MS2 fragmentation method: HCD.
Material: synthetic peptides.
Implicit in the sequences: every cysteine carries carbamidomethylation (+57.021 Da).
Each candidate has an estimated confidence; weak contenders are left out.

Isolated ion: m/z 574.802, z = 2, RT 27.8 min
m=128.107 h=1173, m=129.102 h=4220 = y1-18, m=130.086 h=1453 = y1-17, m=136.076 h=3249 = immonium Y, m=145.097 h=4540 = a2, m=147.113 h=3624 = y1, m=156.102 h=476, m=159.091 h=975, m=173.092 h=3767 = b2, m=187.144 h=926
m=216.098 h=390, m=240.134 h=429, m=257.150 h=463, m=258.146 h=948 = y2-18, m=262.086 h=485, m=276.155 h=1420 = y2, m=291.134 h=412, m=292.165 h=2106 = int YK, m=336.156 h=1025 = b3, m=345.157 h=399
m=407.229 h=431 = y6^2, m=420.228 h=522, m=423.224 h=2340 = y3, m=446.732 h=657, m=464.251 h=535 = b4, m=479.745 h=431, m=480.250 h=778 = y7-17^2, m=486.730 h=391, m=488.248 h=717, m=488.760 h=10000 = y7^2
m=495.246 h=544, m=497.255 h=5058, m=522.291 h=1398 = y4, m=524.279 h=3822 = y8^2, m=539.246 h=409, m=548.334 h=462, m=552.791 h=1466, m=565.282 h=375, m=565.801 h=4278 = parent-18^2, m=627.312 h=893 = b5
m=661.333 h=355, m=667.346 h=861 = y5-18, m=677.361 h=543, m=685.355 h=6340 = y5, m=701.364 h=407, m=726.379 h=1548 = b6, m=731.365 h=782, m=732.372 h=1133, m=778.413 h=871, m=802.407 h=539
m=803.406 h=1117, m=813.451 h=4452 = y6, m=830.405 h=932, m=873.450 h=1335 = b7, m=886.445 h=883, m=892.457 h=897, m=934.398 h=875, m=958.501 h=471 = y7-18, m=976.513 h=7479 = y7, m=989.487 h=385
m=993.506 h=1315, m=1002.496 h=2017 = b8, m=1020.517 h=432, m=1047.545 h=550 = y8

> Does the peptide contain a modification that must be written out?
No modification to report.

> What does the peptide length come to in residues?
Residues: 9.

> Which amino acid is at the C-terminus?
The residue is lysine (K).

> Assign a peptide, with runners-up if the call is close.
TAYKYVFEK - very high

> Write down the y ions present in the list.
y1, y2, y3, y4, y5, y6, y7 and y8.

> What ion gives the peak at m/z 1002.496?
Identity of m/z 1002.496: b8 - the first 8 residues (TAYKYVFE), charge 1+.

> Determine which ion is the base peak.
The ion y7^2 accounts for m/z 488.760: the last 7 residues (YKYVFEK), charge 2+.